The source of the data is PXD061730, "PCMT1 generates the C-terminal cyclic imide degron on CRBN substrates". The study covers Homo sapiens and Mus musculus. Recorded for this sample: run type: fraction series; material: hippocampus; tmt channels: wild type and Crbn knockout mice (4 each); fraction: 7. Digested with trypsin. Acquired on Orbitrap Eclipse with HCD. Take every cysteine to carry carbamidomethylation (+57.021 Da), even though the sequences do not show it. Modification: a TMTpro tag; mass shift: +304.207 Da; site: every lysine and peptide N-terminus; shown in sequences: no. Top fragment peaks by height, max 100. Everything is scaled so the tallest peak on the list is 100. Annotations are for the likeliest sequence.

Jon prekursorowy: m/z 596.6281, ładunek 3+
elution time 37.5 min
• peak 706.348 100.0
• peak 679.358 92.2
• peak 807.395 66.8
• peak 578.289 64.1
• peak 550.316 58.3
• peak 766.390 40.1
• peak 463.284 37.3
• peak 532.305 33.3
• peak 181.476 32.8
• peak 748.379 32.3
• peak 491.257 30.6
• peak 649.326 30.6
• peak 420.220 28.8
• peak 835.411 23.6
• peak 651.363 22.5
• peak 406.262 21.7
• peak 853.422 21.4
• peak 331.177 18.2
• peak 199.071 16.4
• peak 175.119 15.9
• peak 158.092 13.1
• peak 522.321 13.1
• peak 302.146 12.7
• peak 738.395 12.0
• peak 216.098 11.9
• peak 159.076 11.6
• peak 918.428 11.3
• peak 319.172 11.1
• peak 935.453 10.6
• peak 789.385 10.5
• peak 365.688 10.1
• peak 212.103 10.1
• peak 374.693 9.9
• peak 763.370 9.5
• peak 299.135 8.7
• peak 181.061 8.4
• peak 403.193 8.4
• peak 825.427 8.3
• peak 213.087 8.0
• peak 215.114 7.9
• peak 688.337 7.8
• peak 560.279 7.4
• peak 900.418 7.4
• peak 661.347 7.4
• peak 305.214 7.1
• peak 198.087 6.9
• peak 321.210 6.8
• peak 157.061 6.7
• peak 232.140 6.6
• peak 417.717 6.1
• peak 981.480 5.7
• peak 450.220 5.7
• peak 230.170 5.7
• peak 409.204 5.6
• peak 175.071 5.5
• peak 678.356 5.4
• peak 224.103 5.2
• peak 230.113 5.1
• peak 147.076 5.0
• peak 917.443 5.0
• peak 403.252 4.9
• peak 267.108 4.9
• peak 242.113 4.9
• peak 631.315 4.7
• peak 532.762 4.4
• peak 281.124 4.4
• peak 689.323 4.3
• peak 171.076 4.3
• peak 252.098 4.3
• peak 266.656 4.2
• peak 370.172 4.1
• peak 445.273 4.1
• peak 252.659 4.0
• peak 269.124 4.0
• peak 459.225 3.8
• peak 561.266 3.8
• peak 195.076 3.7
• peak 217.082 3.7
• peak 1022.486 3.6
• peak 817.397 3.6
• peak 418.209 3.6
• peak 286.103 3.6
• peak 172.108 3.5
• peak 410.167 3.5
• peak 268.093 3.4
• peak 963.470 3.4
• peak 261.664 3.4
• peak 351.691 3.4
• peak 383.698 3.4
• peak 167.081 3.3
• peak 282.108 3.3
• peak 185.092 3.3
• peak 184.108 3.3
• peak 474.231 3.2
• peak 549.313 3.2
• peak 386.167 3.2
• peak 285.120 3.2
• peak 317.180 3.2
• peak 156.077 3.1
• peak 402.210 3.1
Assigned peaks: 175.119 (y1 +R), 232.140 (y2 +G), 319.172 (y3 +S), 420.220 (y4 +T), 491.257 (y5 +A), 578.289 (y6 +S), 649.326 (y7 +A), 706.348 (y8 +G), 807.395 (y9 +T), 935.453 (y10 +Q), 1022.486 (y11 +S), 406.262 (b1 +T), 463.284 (b2 +G), 550.316 (b3 +S), 679.358 (b4 +E), 766.390 (b5 +S), 853.422 (b6 +S), 981.480 (b7 +Q), 158.092 (y1-NH3), 215.114 (y2-NH3), 302.146 (y3-NH3), 402.210 (y4-H2O), 403.193 (y4-NH3), 474.231 (y5-NH3), 560.279 (y6-H2O), 561.266 (y6-NH3), 631.315 (y7-H2O), 688.337 (y8-H2O), 689.323 (y8-NH3), 789.385 (y9-H2O), 917.443 (y10-H2O), 918.428 (y10-NH3), 459.225 (y10-H2O 2+), 445.273 (b2-H2O), 532.305 (b3-H2O), 661.347 (b4-H2O), 748.379 (b5-H2O), 835.411 (b6-H2O), 963.470 (b7-H2O), 522.321 (a3), 651.363 (a4), 738.395 (a5), 825.427 (a6), 147.076 (internal-SS-CO), 157.061 (internal-SS-H2O), 159.076 (internal-TG), 175.071 (internal-SS), 198.087 (internal-SQ-H2O), 199.071 (internal-SE-H2O), 212.103 (internal-QT-H2O), 216.098 (internal-SQ), 217.082 (internal-SE), 230.113 (internal-QT), 305.214 (whole tag)
Assignment: TGSESSQTGASATSGR - near certain
Matched intensity: 79%; Bond coverage: 15 of 15; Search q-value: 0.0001; Protein match: Eukaryotic translation initiation factor 4B (Eif4b, Q8BGD9); Protein's organism: Mus musculus